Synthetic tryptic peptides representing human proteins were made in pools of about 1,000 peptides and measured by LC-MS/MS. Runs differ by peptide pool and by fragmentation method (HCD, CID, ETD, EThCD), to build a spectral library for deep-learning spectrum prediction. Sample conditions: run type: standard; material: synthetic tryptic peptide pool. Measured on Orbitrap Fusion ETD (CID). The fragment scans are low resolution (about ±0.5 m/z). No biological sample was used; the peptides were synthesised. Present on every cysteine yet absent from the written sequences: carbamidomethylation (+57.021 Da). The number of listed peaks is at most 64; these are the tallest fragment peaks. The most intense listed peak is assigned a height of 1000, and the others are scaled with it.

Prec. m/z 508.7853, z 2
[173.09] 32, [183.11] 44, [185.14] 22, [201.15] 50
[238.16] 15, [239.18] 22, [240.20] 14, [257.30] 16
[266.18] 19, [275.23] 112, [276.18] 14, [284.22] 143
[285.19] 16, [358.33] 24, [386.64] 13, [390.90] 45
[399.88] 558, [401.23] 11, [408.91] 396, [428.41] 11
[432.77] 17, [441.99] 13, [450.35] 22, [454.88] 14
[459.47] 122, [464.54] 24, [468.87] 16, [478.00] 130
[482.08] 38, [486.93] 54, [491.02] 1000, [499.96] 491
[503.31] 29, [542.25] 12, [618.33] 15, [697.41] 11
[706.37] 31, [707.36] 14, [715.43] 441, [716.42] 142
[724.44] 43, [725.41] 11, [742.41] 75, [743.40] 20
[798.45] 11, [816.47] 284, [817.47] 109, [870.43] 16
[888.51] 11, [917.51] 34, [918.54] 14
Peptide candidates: {"VTTPDVEKK": "99%"}
Error: +1.1 ppm | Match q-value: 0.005
Assignments: y2 (275.23), y4 (503.31), y6 (715.43), y6^2 (358.33), y7 (816.47), y7^2 (408.91), y8 (917.51), y8^2 (459.47), b2 (201.15), b7 (742.41), y7-H2O^2 (399.88), y8-H2O^2 (450.35), b2-H2O (183.11), b3-H2O (284.22), b7-H2O (724.44), a2 (173.09), precursor-H2O^2 (499.96), y6 iso1 (716.42), b7-H2O iso1 (725.41), b7 iso1 (743.40), y7 iso1 (817.47), y8 iso1 (918.54)